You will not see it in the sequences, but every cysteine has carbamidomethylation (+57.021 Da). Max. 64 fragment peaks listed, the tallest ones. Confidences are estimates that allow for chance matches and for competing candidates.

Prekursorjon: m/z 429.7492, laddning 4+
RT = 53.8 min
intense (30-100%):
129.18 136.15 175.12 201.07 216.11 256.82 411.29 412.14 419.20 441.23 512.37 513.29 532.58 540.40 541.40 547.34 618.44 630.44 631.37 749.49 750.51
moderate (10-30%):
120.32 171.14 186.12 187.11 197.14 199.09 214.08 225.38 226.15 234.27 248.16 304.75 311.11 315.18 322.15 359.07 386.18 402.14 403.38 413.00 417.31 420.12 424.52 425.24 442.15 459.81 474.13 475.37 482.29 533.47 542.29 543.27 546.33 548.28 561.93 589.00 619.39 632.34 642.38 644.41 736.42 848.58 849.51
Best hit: GRLNVLTNVMAKPFR (prob. 0.99)
PTMs: none; Formula: C76H130N24O19S; Monoisotopic mass: 1714.9665 Da; Precursor mass error: +0.7 ppm; Bond coverage: 11 of 14; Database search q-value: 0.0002; Measured neutral mass: 1714.968 Da
Peak annotations: y(1) 175.12 | y(2) 322.15 | y(3) 419.20 | y(4) 547.34 | y(5) 618.44 | y(6) 749.49 | y(7) 848.58 | y(9)++ 532.58 | y(10)++ 589.00 | b(2) 214.08 | b(4) 441.23 | b(5) 540.40 | b(2)-NH3 197.14 | b(7)-H2O 736.42 | b(9)-H2O++ 475.37 | a(2) 186.12 | b(4) isotope 442.15 | b(5) isotope 541.40 | y(4) isotope 548.28 | y(5) isotope 619.39 | y(6) isotope 750.51

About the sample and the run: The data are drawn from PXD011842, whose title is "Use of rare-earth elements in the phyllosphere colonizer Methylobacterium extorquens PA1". Species: Methylorubrum extorquens PA1. Conditions of this sample: strain: PA1; material: bacterial cells. Proteins were digested with trypsin. Run on Orbitrap Fusion, fragmented with HCD. Low-resolution MS/MS; allow 0.5 m/z on fragment masses.